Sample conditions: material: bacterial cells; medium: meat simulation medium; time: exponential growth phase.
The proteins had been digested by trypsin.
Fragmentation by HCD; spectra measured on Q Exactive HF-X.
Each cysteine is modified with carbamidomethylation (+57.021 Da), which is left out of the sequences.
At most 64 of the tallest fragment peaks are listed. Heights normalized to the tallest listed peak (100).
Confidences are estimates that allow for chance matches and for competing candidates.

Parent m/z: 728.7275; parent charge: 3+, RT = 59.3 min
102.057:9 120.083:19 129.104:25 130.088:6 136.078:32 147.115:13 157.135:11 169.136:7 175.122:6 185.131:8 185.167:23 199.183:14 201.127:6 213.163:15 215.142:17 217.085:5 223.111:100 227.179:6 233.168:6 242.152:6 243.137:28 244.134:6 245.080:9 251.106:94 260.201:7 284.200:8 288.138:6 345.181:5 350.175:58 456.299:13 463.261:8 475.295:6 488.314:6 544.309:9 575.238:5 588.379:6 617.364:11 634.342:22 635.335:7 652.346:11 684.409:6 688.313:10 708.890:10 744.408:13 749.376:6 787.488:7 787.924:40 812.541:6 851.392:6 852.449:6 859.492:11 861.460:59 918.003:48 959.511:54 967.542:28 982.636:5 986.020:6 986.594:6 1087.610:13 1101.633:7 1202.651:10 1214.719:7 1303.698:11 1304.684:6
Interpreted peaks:
- 175.122: y1 +R
- 634.342: y5
- 749.376: y6 +D
- 959.511: y8 +PI
- 1087.610: y9 +K
- 544.309: y9 2+
- 652.346: y11 2+ +TD
- 708.890: y12 2+ +L
- 744.408: y13 2+ +A
- 787.924: y14 2+ +S
- 861.460: y15 2+ +F
- 918.003: y16 2+ +L
- 967.542: y17 2+ +V
- 251.106: b2 +SY
- 350.175: b3 +V
- 463.261: b4 +L
- 852.449: y15-H2O 2+
- 223.111: a2
- 157.135: internal AL-CO
- 185.131: internal AL
- 185.167: internal VL-CO
- 201.127: internal IS
- 213.163: internal VL
- 215.142: internal LT
- 217.085: internal TD
- 244.134: internal DK
- 345.181: internal TDK
- 120.083: immonium F
- 136.078: immonium Y
Potential peptides:
  SYVLFSALTDKPIDQMISR - confident, 99%
Intensity explained: 70%
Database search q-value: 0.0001
Precursor neutral mass: 2183.161 Da
Order taken from the database: S1-Y2, T9-D10, P12-I13, Q15-S18